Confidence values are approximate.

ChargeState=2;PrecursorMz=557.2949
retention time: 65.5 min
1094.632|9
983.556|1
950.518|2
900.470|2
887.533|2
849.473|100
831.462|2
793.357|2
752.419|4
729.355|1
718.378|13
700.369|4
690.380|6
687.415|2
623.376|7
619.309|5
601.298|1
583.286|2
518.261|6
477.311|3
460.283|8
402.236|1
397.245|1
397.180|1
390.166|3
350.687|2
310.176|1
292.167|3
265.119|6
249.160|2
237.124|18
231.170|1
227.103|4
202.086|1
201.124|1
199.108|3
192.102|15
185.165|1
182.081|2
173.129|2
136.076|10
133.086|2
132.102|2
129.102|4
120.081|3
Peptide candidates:
1) YTPEYKTVL (99%)
Mods: none | Elemental formula: C53H80N10O16 | Error: -0.1 ppm | Cleavages seen: 6 of 8 | Protein match: Mucin-17 (MUC17, Q685J3) | Species: Homo sapiens | Precursor neutral mass: 1112.575 Da
Annotation:
849.473 → y7
237.124 → a2
718.378 → int. PEYKTV
136.076 → imm Y
623.376 → y5
518.261 → int. PEYK
265.119 → b2
619.309 → int. PEYKT
227.103 → int. PE
752.419 → y6
292.167 → int. YK
199.108 → int. TP
390.166 → int. PEY
173.129 → int. TV-CO
950.518 → y8
132.102 → y1
831.462 → y7-H2O
201.124 → int. TV
231.170 → y2

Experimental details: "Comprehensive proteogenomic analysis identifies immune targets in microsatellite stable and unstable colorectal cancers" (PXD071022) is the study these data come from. Sample species: Homo sapiens. Experimental condition: material: primary tumor tissue (colon); clinical group: colorectal adenocarcinoma; extract: HLA class I peptides (W6/32 immunoprecipitation). There was no protease digestion in this experiment. Instrument used: Orbitrap Ascend.